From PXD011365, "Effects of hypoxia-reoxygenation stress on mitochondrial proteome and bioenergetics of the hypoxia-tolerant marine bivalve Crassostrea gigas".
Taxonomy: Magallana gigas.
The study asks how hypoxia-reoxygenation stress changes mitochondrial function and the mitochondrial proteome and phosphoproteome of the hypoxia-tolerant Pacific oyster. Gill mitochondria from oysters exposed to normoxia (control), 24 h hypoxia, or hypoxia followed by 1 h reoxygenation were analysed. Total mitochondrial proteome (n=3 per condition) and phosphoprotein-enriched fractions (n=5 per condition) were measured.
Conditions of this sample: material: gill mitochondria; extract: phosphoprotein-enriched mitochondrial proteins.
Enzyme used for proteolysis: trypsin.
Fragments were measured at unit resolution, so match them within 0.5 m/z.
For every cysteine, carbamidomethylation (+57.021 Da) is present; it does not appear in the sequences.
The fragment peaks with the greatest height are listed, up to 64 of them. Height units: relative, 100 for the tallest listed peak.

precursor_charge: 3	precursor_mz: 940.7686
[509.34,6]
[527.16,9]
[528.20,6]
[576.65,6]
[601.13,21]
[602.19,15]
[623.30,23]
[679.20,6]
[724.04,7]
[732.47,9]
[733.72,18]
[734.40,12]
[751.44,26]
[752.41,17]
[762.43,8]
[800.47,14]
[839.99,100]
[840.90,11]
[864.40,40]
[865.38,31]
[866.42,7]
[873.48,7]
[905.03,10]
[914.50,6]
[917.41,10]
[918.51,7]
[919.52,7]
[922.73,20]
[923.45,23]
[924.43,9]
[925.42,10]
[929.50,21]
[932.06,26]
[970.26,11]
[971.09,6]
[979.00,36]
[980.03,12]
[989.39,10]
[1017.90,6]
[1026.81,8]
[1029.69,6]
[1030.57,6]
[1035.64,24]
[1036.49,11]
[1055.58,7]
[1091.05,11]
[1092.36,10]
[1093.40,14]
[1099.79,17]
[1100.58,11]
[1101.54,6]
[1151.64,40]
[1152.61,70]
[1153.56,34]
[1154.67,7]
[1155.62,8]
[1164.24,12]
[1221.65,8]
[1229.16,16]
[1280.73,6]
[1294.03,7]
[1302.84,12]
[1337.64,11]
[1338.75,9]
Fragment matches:
623.30: y5
751.44: y6 +Q
864.40: y7 +L
1092.36: y9 +DI
1221.65: y10 +E
905.03: y15(2+)
762.43: b7
925.42: b8 +Y
679.20: b12(2+)
800.47: b14(2+) +QD
922.73: b16(2+) +ED
979.00: b17(2+) +I
1035.64: b18(2+) +L
1164.24: b20(2+) +QE
1337.64: b23(2+) +EM[+15.9949]A
724.04: y12-H2O(2+)
1099.79: b19(2+) or b10
Rank 1: VPTHIVDYSSQEQDEDILQEEM[+15.9949]AK
ID confidence: firm, 99%
Runners-up: none in contention
PTMs: oxidation on M22 | Monoisotopic mass: 2819.2807 Da | Precursor mass error: +1.1 ppm | Bonds covered: 12 of 23 | Precursor neutral mass: 2819.284 Da